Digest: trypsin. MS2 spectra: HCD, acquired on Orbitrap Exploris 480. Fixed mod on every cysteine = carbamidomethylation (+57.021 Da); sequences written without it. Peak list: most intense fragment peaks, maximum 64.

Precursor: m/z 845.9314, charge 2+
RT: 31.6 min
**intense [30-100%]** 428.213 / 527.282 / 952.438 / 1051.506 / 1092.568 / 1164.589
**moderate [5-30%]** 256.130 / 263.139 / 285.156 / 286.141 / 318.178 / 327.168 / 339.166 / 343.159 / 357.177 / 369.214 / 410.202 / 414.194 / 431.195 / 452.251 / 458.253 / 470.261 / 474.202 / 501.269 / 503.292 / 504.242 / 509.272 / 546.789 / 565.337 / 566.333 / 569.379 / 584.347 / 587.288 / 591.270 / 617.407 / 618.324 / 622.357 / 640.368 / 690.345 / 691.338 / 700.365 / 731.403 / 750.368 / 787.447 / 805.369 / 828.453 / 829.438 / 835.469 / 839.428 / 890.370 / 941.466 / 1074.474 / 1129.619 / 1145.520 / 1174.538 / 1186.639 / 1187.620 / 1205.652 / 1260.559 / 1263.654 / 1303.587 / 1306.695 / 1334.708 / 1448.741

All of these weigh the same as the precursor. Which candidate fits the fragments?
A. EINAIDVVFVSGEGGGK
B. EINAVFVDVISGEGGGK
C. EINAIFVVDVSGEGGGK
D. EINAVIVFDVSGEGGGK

Option D.

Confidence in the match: very likely, 90%
Matched peaks:
y4	318.18
y6	504.24
y7	591.27
y8	690.35
y9	805.37
y10	952.44
y11	1051.51
y12	1164.59
y13	1263.65
y14	1334.71
y15	1448.74
b3	357.18
b4	428.21
b5	527.28
b6	640.37
b11	1187.62
b3-H2O	339.17
b4-H2O	410.20
b5-H2O	509.27
b6-H2O	622.36
internal NAV	285.16